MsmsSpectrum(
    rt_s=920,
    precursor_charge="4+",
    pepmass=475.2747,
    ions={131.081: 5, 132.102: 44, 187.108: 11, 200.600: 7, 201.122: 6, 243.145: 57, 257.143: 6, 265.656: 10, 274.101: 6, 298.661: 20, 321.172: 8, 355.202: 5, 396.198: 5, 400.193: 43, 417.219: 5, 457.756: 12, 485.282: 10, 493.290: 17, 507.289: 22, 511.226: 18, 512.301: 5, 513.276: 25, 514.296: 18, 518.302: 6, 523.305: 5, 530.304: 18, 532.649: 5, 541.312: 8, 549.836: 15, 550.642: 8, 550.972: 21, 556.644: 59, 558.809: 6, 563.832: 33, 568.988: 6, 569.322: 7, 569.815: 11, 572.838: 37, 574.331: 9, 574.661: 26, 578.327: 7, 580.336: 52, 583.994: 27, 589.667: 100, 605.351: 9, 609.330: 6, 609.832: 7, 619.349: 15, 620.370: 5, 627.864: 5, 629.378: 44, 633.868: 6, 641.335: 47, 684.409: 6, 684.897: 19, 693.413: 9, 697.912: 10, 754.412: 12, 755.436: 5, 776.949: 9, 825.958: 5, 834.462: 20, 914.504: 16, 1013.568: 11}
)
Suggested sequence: GARDIQIVERKKSADVL
Match confidence: 99%
Chemical formula: C81H144N26O26
Calculated mass: 1897.0745 Da
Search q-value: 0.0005
Source protein: ADAMTS-like protein 2 (Adamtsl2, Q7TSK7)
Location: 238-254
Species: Mus musculus
Observed mass: 1897.070 Da
Termini: one end was not made by the enzyme
Residues whose order the peaks leave open: G1-D4, E9-R10, S13-A14
Annotation: 132.102: y1; 523.305: y9(2+); 572.838: y10(2+); 629.378: y11(2+); 693.413: y12(2+); 400.193: b4; 200.600: b4(2+); 513.276: b5; 257.143: b5(2+); 641.335: b6; 321.172: b6(2+); 754.412: b7; 569.815: b10(2+); 633.868: b11(2+); 697.912: b12(2+); 776.949: b14(2+); 518.302: b14(3+); 834.462: b15(2+); 556.644: b15(3+); 589.667: b16(3+); 514.296: y9-H2O(2+); 563.832: y10-H2O(2+); 620.370: y11-H2O(2+); 684.409: y12-H2O(2+); 684.897: y12-NH3(2+); 825.958: b15-NH3(2+); 485.282: a5; 274.101: internal-SAD

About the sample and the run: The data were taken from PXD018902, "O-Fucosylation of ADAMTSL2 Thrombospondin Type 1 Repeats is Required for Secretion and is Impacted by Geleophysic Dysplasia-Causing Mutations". The sample comes from Mus musculus. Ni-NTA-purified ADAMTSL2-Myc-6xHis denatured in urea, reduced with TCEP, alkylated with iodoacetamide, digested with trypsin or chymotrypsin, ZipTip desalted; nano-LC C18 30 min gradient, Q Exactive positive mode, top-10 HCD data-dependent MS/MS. Experimental condition: strain: HEK293T (expression host); material: purified recombinant ADAMTSL2-Myc-6xHis protein. Proteins were subjected to digestion with chymotrypsin. Instrument = Q Exactive; fragmentation = HCD.